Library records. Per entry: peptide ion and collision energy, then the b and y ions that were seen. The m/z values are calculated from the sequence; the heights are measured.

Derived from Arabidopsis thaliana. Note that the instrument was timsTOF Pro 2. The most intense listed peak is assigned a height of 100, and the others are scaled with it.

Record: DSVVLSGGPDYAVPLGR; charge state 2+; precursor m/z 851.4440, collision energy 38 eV
401.20=30% (b4)
442.28=100% (y4)
514.29=13% (b5)
541.35=63% (y5)
601.32=23% (b6)
658.34=31% (b7)
775.45=40% (y7)
927.44=4% (b10)
987.53=22% (y9)
1101.57=42% (y11)
1161.54=32% (b12)
1188.60=22% (y12)
1260.61=27% (b13)
1301.68=40% (y13)
1400.75=27% (y14)

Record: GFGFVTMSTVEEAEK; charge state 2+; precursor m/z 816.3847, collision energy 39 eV
262.12=85% (b3)
476.24=100% (y4)
508.26=73% (b5)
605.28=81% (y5)
609.30=47% (b6)
704.35=33% (y6)
805.39=46% (y7)
892.43=58% (y8)
1023.47=6% (y9)
1124.51=34% (y10)
1223.58=32% (y11)

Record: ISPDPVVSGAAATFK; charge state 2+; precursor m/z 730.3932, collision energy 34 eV
395.23=83% (y3)
752.39=53% (y8)
795.42=74% (b8)
851.46=100% (y9)
1047.58=55% (y11)
1162.61=63% (y12)

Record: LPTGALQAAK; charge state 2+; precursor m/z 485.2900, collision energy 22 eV
218.15=92% (y2)
417.25=81% (y4)
530.33=65% (y5)
553.33=86% (b6)
658.39=64% (y7)
759.44=100% (y8)
856.49=71% (y9)

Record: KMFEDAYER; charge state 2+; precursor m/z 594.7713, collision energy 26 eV
407.21=89% (b3)
467.22=70% (y3)
536.25=80% (b4)
538.26=55% (y4)
651.28=63% (b5)
653.29=20% (y5)
722.32=36% (b6)
782.33=100% (y6)
885.38=54% (b7)
929.40=45% (y7)
1060.44=59% (y8)

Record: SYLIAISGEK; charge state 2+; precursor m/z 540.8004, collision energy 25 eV
251.10=55% (b2)
333.18=47% (y3)
364.19=32% (b3)
420.21=100% (y4)
604.33=37% (y6)
717.41=59% (y7)
830.50=50% (y8)
993.56=26% (y9)

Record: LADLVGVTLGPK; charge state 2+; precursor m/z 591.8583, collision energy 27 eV
244.17=98% (y2)
300.16=50% (b3)
301.19=100% (y3)
413.24=83% (b4)
614.39=33% (y6)
668.40=69% (b7)
671.41=62% (y7)
770.48=97% (y8)
998.59=50% (y10)
1069.63=57% (y11)